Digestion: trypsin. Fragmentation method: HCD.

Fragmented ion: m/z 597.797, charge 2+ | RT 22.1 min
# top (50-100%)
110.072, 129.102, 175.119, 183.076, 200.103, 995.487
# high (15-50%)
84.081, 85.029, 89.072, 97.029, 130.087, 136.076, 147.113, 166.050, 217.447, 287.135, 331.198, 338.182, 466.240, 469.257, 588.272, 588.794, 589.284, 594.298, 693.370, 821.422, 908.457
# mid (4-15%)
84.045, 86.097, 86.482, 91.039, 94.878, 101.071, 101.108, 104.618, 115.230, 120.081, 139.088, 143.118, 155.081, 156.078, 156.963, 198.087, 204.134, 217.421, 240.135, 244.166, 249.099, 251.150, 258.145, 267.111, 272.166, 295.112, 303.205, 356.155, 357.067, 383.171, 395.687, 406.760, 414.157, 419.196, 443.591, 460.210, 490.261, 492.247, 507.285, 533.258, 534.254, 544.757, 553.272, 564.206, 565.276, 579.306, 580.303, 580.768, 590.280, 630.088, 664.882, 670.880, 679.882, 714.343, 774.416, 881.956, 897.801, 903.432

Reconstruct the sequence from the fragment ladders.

A precursor at m/z 597.797 with charge 2+ means a neutral mass of 1193.579 Da.

Start at 19.018 (water plus a proton) and follow the y series from the C-terminus:
y1 175.119: +156.101 = R
y2 338.182: +163.063 = Y
y3 466.240: +128.058 = Q
y4 594.298: +128.058 = Q
y5 693.370: +99.072 = V
y6 821.422: +128.052 = Q
y7 908.457: +87.035 = S
y8 995.487: +87.030 = S
Difference between MH+ and the last y ion: 199.10 = a mass that would fit A + Q

b ions: N-terminus first, starting mass one proton (1.007):
b2 200.103: +199.096 = a mass that would fit A + Q
b3 287.135: +87.032 = S

These singly charged ions give only part of the sequence: [gap 199.096]SSQVQQYR.

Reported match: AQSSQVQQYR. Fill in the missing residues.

AQ weighs 199.096, for the gap of 199.096.
Total: 1193.579 Da calculated, 1193.579 Da from the precursor.

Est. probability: 0.99
Identified fragments:
y1	175.119
y2	338.182
y3	466.240
y4	594.298
y5	693.370
y6	821.422
y7	908.457
y8	995.487
b2	200.103
b3	287.135
y9-18^2+	553.272
b2-17	183.076
b4-18	356.155
prec-18^2+	588.794
prec-17^2+	589.284
imm(Q-17)	84.045
imm(Q)	101.071
imm(Y)	136.076